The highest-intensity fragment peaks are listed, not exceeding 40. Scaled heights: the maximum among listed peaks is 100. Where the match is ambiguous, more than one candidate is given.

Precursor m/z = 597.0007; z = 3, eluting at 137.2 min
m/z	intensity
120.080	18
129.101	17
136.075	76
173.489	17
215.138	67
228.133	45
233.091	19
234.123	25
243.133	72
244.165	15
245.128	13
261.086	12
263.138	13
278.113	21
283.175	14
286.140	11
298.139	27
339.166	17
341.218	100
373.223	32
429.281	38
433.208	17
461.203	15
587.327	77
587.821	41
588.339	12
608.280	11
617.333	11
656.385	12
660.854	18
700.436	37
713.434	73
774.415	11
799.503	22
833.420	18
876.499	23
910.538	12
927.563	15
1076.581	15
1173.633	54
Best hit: YNSLGDLVQVLGTPGKK
Probability: 90%
PTMs: none | Molecular formula: C80H133N21O25 | Matched intensity: 26% | Bond coverage: 6 of 16 | Protein: NHL repeat-containing protein 3 (Nhlrc3, Q8CCH2) | Protein positions: 138-154 | Protein's organism: Mus musculus | Neutral mass: 1787.980 Da | Order taken from the database: Y1-N2, S3-L4, G5-V8, L11-T13, P14-K17
Ion assignments: 429.281 y4, 700.436 y7, 799.503 y8, 927.563 y9, 656.385 y13++, 278.113 b2, 129.101 y1-H2O, 910.538 y9-NH3, 261.086 b2-NH3, 461.203 b4-NH3, 283.175 int PGK, 286.140 int LGD, 136.075 imm Y
Apparently also in the isolation window: IEINFPAEYPFKPPK, charge 3, m/z 597.32; its peaks: 243.133 b2, 244.165 y2, 341.218 y3, 617.333 b5, 713.434 y6, 876.499 y7, 1076.581 y9, 1173.633 y10

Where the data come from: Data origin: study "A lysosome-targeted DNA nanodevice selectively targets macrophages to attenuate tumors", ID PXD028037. Sample organism: Mus musculus. Proteins were cut into peptides with trypsin. The mass spectrometer used was Orbitrap Fusion Lumos, with HCD as the fragmentation method.